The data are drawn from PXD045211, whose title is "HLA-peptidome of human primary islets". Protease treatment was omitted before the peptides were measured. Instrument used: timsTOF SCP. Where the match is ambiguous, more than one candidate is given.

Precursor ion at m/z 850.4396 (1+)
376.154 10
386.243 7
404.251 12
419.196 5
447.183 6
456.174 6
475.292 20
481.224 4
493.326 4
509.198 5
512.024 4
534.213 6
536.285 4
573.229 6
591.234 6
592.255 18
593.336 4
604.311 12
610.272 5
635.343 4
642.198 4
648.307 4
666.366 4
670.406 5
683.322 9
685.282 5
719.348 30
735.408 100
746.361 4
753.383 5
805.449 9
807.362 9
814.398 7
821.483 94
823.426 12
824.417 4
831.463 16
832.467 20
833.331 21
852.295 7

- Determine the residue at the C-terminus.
  L/I (leucine or isoleucine).

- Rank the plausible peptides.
  DPYASGKI
Certainty: 99%

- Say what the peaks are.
  b3 (376.15); y4-18 (386.24); y4 (404.25); a4 (419.20); b4 (447.18); y5 (475.29); b5 (534.21); b6-18 (573.23); b6 (591.23); int(PYASGK) (604.31); b7 (719.35); y7 (735.41)

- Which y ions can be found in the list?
  y4, y5 and y7.

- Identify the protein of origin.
  Large ribosomal subunit protein bL19m (MRPL19, P49406), residues 123 to 130.